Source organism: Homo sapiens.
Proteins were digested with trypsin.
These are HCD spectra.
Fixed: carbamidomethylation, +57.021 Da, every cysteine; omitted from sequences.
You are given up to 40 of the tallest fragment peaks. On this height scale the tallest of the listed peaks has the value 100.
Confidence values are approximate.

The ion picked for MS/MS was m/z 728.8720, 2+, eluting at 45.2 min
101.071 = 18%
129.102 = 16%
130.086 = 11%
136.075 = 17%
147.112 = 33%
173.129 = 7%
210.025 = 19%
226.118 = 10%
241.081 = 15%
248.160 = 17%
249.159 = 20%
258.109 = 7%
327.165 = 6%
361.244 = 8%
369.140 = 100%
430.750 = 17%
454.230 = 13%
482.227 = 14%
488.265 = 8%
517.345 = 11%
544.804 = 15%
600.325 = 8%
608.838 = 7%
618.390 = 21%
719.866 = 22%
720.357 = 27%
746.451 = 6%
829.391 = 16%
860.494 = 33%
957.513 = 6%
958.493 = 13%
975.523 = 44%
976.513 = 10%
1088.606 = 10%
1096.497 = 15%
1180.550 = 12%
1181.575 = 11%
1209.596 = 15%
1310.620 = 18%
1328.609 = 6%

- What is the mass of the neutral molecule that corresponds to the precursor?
  1455.729 Da; that is (m/z − 1.00728) times 2.

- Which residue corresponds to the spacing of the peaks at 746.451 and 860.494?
  The gap comes to 114.043. The residue that fits is asparagine (N), residue mass 114.043.

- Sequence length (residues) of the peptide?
  Its length is 12 residues.

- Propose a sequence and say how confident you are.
  [Gln->pyro-Glu]-QEQIDNQTRITK
Estimated probability: 99%

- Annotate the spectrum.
  y1	147.112
y2	248.160
y3	361.244
y4	517.345
y5	618.390
y6	746.451
y7	860.494
y7 2+	430.750
y8	975.523
y8 2+	488.265
y9	1088.606
y9 2+	544.804
y10 2+	608.838
b2	241.081
b3	369.140
b4	482.227
b9	1096.497
b10	1209.596
b11	1310.620
y1-H2O	129.102
y1-NH3	130.086
y8-H2O	957.513
y8-NH3	958.493
y10-NH3 2+	600.325
a4	454.230
parent-H2O 2+	719.866
parent-NH3 2+	720.357
internal EQ	258.109
Q immonium	101.071

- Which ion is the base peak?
  Ion b3 is the peak at m/z 369.140: the first 3 residues (QEQ), charge 1+.

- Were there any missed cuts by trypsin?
  Total missed: 1 (after R9).